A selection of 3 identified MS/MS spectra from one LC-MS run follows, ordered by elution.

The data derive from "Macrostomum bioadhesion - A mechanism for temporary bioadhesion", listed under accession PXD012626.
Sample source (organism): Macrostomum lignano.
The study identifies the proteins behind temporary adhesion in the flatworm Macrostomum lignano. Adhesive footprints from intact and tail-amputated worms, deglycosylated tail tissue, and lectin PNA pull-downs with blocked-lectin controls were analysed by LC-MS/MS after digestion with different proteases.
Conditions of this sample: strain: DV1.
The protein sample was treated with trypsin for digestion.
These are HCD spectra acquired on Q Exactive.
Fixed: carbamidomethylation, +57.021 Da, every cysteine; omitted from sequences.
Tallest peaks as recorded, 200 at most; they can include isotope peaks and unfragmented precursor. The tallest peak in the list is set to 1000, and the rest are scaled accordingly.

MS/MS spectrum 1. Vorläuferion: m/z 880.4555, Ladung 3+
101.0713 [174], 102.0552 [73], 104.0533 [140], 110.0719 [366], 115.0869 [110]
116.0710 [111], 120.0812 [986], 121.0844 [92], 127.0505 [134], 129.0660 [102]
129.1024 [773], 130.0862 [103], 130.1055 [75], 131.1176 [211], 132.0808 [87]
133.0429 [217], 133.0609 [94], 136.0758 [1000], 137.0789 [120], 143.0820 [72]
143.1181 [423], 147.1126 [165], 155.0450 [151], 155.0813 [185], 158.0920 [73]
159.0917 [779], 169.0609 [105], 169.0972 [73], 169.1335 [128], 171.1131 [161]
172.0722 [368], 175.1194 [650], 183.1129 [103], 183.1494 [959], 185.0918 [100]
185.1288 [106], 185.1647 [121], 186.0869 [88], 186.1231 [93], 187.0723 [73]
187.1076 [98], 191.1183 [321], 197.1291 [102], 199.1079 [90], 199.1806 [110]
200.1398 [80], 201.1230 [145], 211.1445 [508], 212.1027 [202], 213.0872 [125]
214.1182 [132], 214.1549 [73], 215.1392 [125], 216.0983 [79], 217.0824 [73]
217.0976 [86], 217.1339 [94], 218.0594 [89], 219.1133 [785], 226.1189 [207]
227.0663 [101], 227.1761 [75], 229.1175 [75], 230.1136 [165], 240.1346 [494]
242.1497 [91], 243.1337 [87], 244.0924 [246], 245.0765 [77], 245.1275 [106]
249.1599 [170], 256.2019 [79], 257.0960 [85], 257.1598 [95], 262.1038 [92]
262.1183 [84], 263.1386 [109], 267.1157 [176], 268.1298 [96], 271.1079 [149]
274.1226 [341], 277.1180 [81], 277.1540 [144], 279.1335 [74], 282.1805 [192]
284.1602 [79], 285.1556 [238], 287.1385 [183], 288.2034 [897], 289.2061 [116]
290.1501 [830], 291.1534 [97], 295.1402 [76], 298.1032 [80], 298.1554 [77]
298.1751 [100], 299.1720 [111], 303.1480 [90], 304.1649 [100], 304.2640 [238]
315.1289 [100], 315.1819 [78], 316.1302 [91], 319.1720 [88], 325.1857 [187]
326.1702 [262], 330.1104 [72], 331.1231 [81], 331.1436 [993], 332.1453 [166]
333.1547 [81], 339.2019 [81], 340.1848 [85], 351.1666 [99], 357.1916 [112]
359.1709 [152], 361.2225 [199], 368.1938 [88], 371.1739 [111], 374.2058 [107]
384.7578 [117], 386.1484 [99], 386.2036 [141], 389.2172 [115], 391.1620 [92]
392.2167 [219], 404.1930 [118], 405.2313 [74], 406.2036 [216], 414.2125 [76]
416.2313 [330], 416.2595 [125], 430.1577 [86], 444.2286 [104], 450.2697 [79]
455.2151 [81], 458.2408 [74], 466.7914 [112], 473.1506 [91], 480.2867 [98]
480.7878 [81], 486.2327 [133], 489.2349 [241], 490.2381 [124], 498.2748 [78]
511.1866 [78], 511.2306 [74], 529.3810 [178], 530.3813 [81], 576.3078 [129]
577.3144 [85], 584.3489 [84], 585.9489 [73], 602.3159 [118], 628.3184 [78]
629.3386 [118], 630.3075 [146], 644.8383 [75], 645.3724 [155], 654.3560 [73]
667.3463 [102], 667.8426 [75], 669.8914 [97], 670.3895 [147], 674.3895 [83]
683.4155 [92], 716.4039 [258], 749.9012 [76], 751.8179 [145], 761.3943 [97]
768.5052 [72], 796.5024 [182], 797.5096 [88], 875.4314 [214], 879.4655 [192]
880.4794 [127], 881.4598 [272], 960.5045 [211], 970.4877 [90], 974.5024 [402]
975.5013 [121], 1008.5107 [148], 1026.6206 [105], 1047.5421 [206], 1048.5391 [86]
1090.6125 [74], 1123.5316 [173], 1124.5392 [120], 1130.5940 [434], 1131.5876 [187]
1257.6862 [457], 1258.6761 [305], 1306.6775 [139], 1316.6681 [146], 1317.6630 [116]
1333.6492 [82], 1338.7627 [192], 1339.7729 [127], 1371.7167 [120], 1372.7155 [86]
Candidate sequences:
1. KRGLEVLYMTDPIDEYATQQLR, fairly confident
Precursor mass error: +0.8 ppm; Intensity explained: 17%; Cleavages seen: 13 of 21
Fragment annotation: {"136.08": "imm. Y", "288.20": "y2", "175.12": "y1", "716.40": "y6", "796.50": "b7", "101.07": "imm. Q", "1123.53": "y9", "645.37": "y5", "1008.51": "y8", "1316.67": "y11-NH3", "104.05": "imm. M", "1306.68": "b11", "416.26": "y3", "1124.54": "y9 iso1", "137.08": "imm. Y iso1", "1317.66": "y11-NH3 iso1", "289.21": "y2 iso1", "667.35": "y11++", "480.29": "b8++", "683.42": "b6", "797.51": "b7 iso1", "584.35": "b5", "1333.65": "y11", "480.79": "b8++ iso1", "284.16": "b5-NH3++", "749.90": "b13-H2O++", "644.84": "b11-H2O++", "667.84": "y11++ iso1", "1090.61": "b9", "102.06": "imm. E", "158.09": "y1-NH3", "768.51": "a7"}

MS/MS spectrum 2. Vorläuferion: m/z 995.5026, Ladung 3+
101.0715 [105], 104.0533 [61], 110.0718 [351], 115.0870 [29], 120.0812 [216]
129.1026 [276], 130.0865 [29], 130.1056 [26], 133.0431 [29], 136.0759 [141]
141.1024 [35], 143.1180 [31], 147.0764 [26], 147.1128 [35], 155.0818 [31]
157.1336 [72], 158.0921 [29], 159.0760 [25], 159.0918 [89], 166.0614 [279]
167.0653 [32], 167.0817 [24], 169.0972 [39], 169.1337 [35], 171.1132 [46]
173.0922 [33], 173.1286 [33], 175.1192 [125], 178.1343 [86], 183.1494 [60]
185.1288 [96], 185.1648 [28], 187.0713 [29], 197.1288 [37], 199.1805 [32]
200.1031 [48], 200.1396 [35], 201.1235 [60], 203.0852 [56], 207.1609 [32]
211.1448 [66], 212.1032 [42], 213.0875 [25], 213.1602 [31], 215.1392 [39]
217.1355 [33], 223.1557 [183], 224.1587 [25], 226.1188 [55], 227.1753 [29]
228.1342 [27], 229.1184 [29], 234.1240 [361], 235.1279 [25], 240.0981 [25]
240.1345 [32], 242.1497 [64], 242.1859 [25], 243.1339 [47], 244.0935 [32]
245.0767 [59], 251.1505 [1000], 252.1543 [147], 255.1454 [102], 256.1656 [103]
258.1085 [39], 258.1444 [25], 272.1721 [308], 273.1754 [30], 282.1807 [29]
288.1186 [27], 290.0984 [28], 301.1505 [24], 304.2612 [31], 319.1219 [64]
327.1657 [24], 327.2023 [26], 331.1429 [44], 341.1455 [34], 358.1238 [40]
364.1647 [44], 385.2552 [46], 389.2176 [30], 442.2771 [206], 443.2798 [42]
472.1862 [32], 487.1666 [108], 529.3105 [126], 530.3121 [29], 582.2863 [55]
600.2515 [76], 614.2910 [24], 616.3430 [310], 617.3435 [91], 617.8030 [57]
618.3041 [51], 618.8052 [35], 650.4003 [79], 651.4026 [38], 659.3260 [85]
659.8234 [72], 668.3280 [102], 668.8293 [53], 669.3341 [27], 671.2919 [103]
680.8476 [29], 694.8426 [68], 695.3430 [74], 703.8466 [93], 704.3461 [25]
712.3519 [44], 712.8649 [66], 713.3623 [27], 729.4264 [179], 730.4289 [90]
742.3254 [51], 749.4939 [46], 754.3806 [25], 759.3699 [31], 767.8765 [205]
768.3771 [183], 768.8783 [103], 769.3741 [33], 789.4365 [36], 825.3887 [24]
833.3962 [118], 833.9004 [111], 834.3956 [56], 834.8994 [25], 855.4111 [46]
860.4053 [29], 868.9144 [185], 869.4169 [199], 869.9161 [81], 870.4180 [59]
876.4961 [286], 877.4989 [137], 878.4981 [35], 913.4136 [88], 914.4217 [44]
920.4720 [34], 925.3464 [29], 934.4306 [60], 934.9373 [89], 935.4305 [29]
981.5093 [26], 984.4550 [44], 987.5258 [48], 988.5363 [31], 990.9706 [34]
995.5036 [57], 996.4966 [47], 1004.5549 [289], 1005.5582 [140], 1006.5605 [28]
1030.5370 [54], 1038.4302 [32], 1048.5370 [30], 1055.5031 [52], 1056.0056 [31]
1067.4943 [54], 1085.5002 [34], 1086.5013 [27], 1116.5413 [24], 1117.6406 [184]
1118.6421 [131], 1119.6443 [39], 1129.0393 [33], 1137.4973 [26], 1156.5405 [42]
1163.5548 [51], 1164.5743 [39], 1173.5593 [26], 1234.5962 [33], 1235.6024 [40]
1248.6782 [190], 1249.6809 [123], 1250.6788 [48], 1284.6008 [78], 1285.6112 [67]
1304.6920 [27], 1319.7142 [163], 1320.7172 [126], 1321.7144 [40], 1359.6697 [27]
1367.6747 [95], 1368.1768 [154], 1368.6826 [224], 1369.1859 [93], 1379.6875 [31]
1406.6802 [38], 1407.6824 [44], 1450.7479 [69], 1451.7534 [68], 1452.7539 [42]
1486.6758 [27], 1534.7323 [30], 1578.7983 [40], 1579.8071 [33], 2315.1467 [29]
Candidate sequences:
1. LHPDRVAMQDATAQMAMLQFISSGLPR, confident
Precursor mass error: +1.0 ppm; Intensity explained: 69%; Cleavages seen: 21 of 26
Fragment annotation: {"251.15": "b2", "110.07": "imm. H", "616.34": "y6", "272.17": "y2", "1004.55": "y9", "876.50": "y8", "1368.68": "y25++ iso2", "120.08": "imm. F", "442.28": "y4", "767.88": "b14++", "869.42": "b16++ iso1", "1248.68": "y11", "868.91": "b16++", "1117.64": "y10", "223.16": "a2", "768.38": "b14++ iso1", "729.43": "y7", "1319.71": "y12", "1368.18": "y25++ iso1", "252.15": "b2 iso1", "1005.56": "y9 iso1", "877.50": "y8 iso1", "1118.64": "y10 iso1", "529.31": "y5", "1320.72": "y12 iso1", "175.12": "y1", "1249.68": "y11 iso1", "833.40": "b15++", "833.90": "b15++ iso1", "101.07": "imm. Q", "768.88": "b14++ iso2", "668.33": "b12++", "255.15": "y2-NH3", "1367.67": "y25++", "1369.19": "y25++ iso3", "703.85": "b13++", "617.34": "y6 iso1", "730.43": "y7 iso1", "934.94": "b17++ iso1", "659.33": "b12-H2O++", "869.92": "b16++ iso2", "695.34": "b13-H2O++ iso1", "659.82": "b12-H2O++ iso1", "1450.75": "y13", "694.84": "b13-H2O++", "1451.75": "y13 iso1", "211.14": "internal-LP", "242.15": "internal-LQ", "104.05": "imm. M", "201.12": "internal-IS", "183.15": "internal-LP-CO", "934.43": "b17++", "870.42": "b16++ iso3", "995.50": "p+++", "617.80": "b11++", "834.40": "b15++ iso2", "203.09": "internal-AM", "582.29": "b10++", "1030.54": "b9-H2O", "668.83": "b12++ iso1", "618.30": "b11++ iso1", "1163.55": "b10", "1250.68": "y11 iso2", "200.10": "internal-AQ", "987.53": "y9-NH3", "385.26": "y3", "171.11": "internal-VA", "1407.68": "b13 iso1", "331.14": "internal-AMQ", "1452.75": "y13 iso2", "443.28": "y4 iso1", "1321.71": "y12 iso2", "1235.60": "b11 iso1", "1578.80": "y14", "1119.64": "y10 iso2", "1406.68": "b13", "789.44": "b7", "618.81": "b11++ iso2", "878.50": "y8 iso2", "920.47": "b8", "990.97": "b18++", "173.09": "internal-AT", "769.37": "b14++ iso3", "1579.81": "y14 iso1", "1234.60": "b11", "173.13": "internal-IS-CO", "244.09": "internal-QD", "240.13": "internal-SGL-H2O", "155.08": "internal-AT-H2O", "988.54": "y9-NH3 iso1", "143.12": "internal-VA-CO", "759.37": "b14-NH3++", "1534.73": "b14", "1048.54": "b9", "389.22": "internal-LQF", "273.18": "y2 iso1", "860.41": "b16-NH3++", "158.09": "y1-NH3", "935.43": "b17++ iso2", "530.31": "y5 iso1", "187.07": "internal-DA", "1006.56": "y9 iso2", "288.12": "internal-DAT", "669.33": "b12++ iso2", "834.90": "b15++ iso3", "159.08": "internal-DA-CO", "224.16": "a2 iso1", "704.35": "b13++ iso1", "213.09": "internal-PD", "258.14": "internal-SGL", "301.15": "internal-TAQ"}

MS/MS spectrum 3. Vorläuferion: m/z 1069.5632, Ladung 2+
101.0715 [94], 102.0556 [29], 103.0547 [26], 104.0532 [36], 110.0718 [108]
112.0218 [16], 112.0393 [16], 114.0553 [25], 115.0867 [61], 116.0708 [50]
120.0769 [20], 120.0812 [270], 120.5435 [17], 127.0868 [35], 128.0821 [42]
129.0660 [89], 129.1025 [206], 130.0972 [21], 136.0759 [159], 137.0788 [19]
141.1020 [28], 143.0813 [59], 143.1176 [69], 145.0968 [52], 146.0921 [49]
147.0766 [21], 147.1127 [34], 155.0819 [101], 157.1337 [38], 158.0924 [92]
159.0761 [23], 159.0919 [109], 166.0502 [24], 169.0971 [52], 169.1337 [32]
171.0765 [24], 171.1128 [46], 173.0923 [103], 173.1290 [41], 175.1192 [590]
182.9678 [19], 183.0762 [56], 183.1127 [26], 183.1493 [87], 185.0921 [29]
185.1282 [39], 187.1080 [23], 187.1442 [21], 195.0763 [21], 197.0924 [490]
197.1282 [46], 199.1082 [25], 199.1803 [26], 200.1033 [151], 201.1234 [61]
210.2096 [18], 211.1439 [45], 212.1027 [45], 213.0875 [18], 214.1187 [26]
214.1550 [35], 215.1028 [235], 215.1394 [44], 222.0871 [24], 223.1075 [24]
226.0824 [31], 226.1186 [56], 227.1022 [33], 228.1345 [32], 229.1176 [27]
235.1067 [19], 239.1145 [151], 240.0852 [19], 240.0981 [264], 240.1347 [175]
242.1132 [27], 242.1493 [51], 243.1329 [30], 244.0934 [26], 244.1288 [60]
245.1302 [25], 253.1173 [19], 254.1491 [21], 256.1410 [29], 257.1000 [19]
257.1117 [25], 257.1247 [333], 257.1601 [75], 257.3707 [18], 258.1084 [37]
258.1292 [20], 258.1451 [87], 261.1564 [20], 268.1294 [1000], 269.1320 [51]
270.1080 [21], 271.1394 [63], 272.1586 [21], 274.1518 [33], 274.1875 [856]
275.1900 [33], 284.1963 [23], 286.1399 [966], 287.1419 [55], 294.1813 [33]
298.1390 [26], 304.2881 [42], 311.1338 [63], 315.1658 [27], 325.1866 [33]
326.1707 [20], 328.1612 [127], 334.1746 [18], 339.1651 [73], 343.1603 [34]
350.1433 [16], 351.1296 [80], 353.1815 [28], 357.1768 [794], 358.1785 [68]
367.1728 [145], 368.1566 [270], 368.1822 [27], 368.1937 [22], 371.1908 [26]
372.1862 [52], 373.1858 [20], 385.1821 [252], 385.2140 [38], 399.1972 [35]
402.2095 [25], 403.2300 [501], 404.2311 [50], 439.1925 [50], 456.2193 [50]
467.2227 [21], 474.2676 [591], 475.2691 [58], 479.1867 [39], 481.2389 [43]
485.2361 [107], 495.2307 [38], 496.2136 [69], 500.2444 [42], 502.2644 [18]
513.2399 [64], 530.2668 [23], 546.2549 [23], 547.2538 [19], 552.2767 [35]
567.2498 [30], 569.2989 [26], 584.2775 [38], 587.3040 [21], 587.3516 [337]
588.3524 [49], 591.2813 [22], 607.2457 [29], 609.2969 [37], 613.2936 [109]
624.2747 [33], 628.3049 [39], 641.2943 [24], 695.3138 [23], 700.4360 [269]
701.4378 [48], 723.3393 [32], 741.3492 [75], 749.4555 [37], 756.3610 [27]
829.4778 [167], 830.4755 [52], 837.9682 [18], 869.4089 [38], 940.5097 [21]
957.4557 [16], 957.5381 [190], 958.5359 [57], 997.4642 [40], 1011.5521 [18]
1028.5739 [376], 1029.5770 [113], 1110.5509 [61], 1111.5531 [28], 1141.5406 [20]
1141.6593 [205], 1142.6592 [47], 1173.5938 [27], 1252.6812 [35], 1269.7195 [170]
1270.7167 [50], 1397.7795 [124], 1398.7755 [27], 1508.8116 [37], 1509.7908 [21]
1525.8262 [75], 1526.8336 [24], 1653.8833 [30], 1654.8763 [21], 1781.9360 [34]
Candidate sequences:
1. (ac)-ATAAQQQQQLAQELLAEVR, confident
Precursor mass error: -0.4 ppm; Intensity explained: 72%; Cleavages seen: 18 of 18
Fragment annotation: {"268.13": "b3-H2O", "286.14": "b3", "274.19": "y2", "357.18": "b4", "474.27": "y4", "175.12": "y1", "403.23": "y3", "197.09": "b2-H2O", "1028.57": "y9", "587.35": "y5", "257.12": "internal-QQ", "700.44": "y6", "240.10": "internal-QE-H2O", "385.18": "internal-QQQ", "215.10": "b2", "1141.66": "y10", "957.54": "y8", "1269.72": "y11", "829.48": "y7", "200.10": "internal-AQ", "328.16": "internal-AQQ", "1397.78": "y12", "1029.58": "y9 iso1", "613.29": "b6", "485.24": "b5", "173.09": "internal-TA", "155.08": "internal-TA-H2O", "101.07": "imm. Q", "158.09": "y1-NH3", "258.15": "a3", "1525.83": "y13", "741.35": "b7", "257.16": "y2-NH3", "339.17": "b4-H2O", "358.18": "b4 iso1", "513.24": "internal-QQQQ", "271.14": "internal-AAQ", "201.12": "internal-EV-CO", "115.09": "internal-AA-CO", "1110.55": "b10", "244.13": "internal-TAA", "143.08": "internal-AA", "475.27": "y4 iso1", "958.54": "y8 iso1", "226.12": "internal-TAA-H2O", "287.14": "b3 iso1", "372.19": "internal-TAAQ", "145.10": "internal-TA-CO", "830.48": "y7 iso1", "242.15": "internal-QL", "269.13": "b3-H2O iso1", "456.22": "internal-AQQQ", "404.23": "y3 iso1", "1270.72": "y11 iso1", "588.35": "y5 iso1", "701.44": "y6 iso1", "1142.66": "y10 iso1", "215.14": "internal-EL-CO", "997.46": "b9", "185.13": "internal-LA", "869.41": "b8", "157.13": "internal-LA-CO", "1508.81": "y13-NH3", "258.11": "internal-QE", "399.20": "internal-AAQQ", "214.16": "internal-QL-CO", "1252.68": "y11-NH3", "1781.94": "y15", "275.19": "y2 iso1", "723.34": "b7-H2O", "243.13": "internal-EL", "1653.88": "y14", "102.06": "imm. E", "353.18": "internal-QEL-H2O", "1111.55": "b10 iso1", "1398.78": "y12 iso1", "229.12": "internal-EV", "371.19": "internal-QEL", "114.06": "b1", "245.13": "internal-TAA iso1", "1526.83": "y13 iso1", "187.11": "a2", "940.51": "y8-NH3", "1654.88": "y14 iso1", "467.22": "b5-H2O", "373.19": "internal-TAAQ iso1", "1011.55": "y9-NH3"}